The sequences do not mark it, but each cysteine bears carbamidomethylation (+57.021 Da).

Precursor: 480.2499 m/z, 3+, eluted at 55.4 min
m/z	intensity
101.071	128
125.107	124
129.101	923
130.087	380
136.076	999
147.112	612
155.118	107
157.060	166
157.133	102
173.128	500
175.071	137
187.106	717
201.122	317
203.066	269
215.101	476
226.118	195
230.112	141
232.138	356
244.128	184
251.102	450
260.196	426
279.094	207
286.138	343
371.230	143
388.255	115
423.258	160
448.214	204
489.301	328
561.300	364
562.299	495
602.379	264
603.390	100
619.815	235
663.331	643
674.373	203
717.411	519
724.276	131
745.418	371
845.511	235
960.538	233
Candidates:
1. LSDYDKDLTQLK (99%)
Matched intensity: 70%
Backbone bonds with an ion: 11 of 11
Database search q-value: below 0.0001
Taxon: Saccharomyces cerevisiae
Observed mass: 1437.728 Da
Order not fixed by the main ion series: none
Assigned peaks:
101.071	imm. Q
129.101	y(1)-H2O
130.087	y(1)-NH3
136.076	imm. Y
147.112	y(1)
173.128	a(2)
175.071	SD-CO internal
201.122	b(2)
203.066	SD internal
230.112	TQ internal
244.128	DK internal
251.102	DY-CO internal
260.196	y(2)
279.094	DY internal
371.230	y(3)-NH3
388.255	y(3)
423.258	y(7)^2
489.301	y(4)
562.299	y(9)^2
602.379	y(5)
619.815	y(10)^2
663.331	y(11)^2
717.411	y(6)
845.511	y(7)
960.538	y(8)

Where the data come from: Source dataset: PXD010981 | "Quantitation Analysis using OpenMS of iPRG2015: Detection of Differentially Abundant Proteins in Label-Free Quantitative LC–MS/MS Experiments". Derived from Saccharomyces cerevisiae. Experimental condition: strain: S288c (ATCC 204508); material: tryptic digest of whole cells with spiked-in protein digests; spike-in mixture: sample 1. Protease used: trypsin. MS2 spectra: HCD, acquired on Q Exactive.